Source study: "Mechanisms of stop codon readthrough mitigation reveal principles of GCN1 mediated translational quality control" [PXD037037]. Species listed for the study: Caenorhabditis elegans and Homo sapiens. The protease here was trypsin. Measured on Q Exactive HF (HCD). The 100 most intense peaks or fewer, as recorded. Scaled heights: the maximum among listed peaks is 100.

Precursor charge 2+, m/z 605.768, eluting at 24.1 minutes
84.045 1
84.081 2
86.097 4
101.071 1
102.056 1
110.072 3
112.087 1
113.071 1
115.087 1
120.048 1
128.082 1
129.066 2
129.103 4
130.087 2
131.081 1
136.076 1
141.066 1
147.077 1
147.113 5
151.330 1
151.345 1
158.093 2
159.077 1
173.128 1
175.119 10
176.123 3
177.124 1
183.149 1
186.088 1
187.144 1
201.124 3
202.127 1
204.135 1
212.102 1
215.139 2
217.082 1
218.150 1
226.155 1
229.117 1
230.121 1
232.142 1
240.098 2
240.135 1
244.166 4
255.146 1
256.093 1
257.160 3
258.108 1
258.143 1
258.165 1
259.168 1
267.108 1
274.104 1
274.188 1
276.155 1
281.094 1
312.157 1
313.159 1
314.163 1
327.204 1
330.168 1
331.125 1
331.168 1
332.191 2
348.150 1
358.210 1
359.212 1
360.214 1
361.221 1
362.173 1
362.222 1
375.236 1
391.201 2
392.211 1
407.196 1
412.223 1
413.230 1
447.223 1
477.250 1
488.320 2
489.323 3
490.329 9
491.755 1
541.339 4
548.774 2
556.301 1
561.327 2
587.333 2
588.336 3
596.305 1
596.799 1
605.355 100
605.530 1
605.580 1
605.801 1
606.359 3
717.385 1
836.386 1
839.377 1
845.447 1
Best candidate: GTDTSDQVMEK, 90%
Theoretical neutral mass: 1209.5183 Da | Bonds covered: 6 of 10 | Species: Caenorhabditis elegans | Precursor neutral mass: 1209.521 Da | Residues whose order the peaks leave open: G1-T2, S5-V8
Ions assigned:
84.045 → E-18 immonium
84.081 → K-17 immonium
101.071 → Q immonium
102.056 → E immonium
129.103 → y1-18
130.087 → y1-17
131.081 → a2
141.066 → b2-18
147.113 → y1
159.077 → b2
256.093 → b3-18
258.143 → y2-18
274.104 → b3
276.155 → y2
407.196 → y3
836.386 → y7